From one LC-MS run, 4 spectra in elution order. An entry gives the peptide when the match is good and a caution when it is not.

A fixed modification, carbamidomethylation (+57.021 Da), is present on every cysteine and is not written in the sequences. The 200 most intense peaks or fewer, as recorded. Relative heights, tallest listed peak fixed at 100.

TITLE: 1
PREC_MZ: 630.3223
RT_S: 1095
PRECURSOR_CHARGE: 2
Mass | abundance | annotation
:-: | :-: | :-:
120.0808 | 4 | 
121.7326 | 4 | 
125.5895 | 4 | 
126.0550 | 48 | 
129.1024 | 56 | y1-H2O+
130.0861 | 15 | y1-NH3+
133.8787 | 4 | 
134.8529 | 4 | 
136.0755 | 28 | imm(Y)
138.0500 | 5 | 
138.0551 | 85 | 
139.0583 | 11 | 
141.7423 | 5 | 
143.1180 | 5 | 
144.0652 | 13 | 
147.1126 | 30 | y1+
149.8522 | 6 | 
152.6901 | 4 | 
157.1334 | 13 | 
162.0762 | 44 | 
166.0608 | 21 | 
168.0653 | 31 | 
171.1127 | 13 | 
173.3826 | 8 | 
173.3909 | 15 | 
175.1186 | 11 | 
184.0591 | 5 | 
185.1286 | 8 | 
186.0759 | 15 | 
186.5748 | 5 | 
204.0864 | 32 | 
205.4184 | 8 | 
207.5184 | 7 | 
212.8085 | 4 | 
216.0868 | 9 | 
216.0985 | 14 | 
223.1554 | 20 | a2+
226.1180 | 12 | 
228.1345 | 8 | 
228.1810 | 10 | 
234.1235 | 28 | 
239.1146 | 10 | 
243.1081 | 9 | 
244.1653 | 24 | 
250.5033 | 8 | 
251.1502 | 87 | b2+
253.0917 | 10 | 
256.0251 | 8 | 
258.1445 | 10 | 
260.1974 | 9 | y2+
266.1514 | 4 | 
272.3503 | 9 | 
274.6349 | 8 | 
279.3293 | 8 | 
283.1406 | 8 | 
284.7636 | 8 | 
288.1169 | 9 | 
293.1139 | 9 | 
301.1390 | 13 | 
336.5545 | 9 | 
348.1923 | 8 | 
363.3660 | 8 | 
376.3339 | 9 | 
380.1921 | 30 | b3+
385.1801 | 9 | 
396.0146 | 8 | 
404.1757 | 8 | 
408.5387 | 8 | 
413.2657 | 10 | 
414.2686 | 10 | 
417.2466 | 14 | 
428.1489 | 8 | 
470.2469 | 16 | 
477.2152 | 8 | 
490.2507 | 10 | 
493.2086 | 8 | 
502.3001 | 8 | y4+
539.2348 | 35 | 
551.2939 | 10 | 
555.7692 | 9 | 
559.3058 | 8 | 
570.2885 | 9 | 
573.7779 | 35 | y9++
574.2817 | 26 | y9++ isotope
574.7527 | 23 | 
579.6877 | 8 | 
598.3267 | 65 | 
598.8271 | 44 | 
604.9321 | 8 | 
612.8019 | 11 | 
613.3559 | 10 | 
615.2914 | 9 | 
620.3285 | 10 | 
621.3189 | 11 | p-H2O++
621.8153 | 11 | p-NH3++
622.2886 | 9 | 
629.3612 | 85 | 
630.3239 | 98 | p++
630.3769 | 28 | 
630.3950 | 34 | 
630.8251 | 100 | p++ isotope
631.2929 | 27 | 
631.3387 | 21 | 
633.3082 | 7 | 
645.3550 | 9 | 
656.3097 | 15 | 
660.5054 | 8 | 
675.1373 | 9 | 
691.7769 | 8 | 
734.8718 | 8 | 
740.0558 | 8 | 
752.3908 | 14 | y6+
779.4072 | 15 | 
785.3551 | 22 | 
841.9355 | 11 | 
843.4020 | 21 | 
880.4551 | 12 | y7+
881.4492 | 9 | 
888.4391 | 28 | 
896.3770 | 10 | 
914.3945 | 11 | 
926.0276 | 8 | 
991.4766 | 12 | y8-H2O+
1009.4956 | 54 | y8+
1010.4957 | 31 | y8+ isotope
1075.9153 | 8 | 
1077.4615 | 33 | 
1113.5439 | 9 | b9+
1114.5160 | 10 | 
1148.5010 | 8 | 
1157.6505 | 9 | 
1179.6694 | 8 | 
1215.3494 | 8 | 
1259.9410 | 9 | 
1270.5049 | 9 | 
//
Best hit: LHEQYSNQIK, confident, 99%
Chemical formula: C55H86N16O18
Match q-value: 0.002
Observed mass: 1258.630 Da

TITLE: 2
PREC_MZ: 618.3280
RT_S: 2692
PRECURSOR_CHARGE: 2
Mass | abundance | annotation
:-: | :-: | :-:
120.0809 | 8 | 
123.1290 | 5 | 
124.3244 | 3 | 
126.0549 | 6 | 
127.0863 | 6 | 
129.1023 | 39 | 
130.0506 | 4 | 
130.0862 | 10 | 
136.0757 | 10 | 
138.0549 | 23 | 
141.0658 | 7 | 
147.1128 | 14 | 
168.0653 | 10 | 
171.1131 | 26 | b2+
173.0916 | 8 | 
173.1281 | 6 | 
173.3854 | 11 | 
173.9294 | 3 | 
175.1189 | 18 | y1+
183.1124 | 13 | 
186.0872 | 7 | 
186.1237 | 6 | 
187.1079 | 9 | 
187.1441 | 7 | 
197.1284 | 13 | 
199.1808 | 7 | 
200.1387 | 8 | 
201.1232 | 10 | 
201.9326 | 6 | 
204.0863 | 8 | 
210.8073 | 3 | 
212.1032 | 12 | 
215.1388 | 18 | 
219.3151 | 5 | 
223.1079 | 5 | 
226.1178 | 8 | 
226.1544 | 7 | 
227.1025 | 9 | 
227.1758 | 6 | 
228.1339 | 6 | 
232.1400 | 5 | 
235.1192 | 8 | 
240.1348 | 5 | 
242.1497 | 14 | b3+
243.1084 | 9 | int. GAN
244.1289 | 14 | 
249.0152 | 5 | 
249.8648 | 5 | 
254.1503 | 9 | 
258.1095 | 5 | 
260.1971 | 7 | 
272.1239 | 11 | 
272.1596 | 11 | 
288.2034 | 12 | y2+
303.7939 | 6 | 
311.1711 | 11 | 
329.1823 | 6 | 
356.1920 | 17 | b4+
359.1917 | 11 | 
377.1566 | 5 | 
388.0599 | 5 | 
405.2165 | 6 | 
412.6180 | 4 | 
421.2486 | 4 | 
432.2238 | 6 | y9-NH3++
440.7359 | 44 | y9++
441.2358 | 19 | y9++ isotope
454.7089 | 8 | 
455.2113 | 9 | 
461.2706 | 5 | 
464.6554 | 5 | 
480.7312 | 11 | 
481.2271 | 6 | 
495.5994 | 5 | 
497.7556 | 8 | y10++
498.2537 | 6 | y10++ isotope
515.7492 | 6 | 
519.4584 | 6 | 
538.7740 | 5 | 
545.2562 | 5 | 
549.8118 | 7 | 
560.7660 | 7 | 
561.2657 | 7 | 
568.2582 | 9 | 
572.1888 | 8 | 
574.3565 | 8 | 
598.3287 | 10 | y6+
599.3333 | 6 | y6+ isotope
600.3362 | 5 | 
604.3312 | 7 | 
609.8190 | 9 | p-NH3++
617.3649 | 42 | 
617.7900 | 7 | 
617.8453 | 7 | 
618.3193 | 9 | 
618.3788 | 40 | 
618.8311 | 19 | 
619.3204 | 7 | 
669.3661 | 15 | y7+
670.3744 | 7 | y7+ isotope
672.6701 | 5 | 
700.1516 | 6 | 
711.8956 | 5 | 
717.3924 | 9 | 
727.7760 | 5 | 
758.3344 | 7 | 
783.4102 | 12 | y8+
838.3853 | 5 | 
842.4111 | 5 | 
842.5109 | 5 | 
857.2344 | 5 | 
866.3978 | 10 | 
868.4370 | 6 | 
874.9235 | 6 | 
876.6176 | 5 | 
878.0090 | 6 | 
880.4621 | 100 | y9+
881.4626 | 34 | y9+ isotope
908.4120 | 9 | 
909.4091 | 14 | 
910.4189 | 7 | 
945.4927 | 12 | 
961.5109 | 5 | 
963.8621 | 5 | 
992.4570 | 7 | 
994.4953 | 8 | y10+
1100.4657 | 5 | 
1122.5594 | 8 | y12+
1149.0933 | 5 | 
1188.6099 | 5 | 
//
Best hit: IGANPNAN[-17.0265]GGVIR, leaning, 70%; or anything else, doubtful, 30%
Observed mass: 1234.641 Da

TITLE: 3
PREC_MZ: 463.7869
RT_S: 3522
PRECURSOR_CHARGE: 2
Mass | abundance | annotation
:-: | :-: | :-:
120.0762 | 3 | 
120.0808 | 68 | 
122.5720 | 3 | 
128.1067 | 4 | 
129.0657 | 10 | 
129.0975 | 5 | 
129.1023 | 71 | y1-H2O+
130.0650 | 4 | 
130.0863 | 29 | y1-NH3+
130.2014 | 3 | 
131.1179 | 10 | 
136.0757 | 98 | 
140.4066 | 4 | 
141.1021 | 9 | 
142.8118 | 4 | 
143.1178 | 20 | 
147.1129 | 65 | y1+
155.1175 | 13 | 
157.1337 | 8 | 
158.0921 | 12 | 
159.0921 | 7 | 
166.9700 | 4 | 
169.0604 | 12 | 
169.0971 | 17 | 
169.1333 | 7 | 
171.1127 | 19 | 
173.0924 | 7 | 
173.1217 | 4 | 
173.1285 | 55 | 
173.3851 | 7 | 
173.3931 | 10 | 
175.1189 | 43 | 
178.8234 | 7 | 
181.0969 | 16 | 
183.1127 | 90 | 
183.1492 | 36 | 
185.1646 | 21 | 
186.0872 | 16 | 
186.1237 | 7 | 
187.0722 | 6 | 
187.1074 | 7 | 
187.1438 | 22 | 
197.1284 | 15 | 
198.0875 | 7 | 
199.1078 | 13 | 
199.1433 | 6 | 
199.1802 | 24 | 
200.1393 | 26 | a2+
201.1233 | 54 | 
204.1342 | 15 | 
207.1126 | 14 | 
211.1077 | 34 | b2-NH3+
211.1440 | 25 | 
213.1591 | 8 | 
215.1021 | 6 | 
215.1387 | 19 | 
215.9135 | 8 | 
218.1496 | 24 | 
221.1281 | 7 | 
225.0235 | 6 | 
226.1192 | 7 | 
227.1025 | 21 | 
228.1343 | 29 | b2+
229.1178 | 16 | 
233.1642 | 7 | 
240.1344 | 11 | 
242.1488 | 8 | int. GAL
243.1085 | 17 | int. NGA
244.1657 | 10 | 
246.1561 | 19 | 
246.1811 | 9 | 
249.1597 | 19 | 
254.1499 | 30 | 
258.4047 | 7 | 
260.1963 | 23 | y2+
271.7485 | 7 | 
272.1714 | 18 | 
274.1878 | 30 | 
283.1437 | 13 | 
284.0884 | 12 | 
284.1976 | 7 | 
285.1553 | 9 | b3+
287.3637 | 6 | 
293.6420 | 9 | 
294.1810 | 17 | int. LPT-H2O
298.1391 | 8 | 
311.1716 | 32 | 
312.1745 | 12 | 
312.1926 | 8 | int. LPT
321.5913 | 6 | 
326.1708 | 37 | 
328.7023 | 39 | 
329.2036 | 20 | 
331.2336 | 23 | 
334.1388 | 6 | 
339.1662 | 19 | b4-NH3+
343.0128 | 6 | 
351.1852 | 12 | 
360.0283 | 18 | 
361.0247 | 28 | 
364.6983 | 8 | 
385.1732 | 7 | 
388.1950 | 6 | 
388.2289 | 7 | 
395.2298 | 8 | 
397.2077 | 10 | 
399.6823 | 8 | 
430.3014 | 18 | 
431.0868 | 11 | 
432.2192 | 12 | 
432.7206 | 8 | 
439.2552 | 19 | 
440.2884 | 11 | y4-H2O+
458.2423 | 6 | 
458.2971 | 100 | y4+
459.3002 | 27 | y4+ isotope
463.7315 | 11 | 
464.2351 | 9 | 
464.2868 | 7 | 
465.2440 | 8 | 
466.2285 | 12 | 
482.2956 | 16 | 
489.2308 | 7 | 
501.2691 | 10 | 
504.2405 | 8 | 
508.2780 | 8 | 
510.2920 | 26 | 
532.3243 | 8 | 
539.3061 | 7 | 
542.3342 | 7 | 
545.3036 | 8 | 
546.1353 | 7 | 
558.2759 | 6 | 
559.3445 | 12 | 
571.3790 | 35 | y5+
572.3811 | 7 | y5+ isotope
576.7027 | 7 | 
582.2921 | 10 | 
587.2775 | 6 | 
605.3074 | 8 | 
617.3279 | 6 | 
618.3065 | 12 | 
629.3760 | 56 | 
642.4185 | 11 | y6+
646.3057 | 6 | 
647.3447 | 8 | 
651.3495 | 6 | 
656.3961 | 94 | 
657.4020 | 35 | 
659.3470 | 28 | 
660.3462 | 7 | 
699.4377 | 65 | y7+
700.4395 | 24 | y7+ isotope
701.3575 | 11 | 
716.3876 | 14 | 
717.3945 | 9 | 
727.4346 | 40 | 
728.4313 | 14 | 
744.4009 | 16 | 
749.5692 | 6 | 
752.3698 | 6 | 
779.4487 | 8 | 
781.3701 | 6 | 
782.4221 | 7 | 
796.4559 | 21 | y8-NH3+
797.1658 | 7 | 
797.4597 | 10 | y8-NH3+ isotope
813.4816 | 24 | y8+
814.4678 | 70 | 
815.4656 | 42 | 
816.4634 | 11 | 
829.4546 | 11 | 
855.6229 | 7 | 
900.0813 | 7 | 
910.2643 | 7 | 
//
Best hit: LNGALPTIK, confident, 99%
Chemical formula: C42H75N11O12
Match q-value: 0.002
Observed mass: 925.559 Da

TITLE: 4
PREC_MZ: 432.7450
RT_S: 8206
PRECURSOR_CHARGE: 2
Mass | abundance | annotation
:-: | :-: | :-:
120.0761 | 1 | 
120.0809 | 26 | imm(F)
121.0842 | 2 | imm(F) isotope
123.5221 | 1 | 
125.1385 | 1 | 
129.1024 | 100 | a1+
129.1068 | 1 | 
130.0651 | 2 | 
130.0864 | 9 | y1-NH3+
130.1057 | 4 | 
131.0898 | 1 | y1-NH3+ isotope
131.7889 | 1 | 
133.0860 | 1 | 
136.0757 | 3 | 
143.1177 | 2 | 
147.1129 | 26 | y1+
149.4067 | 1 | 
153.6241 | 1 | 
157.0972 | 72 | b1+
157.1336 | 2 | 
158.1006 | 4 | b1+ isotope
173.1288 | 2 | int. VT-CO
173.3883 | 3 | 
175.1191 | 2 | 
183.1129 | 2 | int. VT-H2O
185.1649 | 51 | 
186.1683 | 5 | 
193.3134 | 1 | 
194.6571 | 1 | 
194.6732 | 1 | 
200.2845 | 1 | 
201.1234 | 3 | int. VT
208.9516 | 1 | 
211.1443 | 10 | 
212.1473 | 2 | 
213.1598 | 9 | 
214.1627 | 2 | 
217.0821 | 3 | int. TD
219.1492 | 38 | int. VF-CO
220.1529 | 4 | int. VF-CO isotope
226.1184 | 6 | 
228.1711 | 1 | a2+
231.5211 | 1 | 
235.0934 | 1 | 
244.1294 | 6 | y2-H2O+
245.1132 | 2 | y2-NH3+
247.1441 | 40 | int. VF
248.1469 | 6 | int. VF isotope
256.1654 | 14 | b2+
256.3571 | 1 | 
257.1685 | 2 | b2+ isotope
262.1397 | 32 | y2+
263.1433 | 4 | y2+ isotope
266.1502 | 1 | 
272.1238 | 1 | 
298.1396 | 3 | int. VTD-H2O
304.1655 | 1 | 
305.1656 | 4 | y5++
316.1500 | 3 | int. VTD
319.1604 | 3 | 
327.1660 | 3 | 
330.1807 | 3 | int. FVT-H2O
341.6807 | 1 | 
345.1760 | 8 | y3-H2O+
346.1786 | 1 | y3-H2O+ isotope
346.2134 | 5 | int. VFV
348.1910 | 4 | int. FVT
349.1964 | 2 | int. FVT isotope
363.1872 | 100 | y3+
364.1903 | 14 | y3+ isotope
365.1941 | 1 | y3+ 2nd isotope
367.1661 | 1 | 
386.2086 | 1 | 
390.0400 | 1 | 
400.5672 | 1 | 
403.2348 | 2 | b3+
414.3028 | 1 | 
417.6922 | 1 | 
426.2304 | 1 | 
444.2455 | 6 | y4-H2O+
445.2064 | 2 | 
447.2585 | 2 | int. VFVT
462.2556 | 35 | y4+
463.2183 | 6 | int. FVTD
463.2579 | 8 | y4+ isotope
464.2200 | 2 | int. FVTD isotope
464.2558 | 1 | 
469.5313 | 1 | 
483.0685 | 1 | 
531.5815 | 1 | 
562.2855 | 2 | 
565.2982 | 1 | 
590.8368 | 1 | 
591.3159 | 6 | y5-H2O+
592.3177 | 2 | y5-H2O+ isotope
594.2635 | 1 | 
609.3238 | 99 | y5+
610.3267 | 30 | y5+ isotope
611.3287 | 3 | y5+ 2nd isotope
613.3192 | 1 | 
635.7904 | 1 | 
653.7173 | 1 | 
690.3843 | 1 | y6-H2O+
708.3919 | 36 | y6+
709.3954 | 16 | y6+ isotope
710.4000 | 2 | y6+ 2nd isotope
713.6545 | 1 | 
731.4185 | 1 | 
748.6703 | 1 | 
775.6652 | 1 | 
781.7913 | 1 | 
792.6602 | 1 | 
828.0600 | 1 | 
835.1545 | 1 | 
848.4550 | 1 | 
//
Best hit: [+43.0058]-LVFVTDK, fairly confident, 90%
Chemical formula: C40H65N9O12
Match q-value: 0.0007
Observed mass: 863.475 Da

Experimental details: Conditions of this sample: organism: human gut microbiota; material: fecal microbes (stool). Cleaved with trypsin. Spectra were acquired by HCD fragmentation; the instrument was Orbitrap Fusion.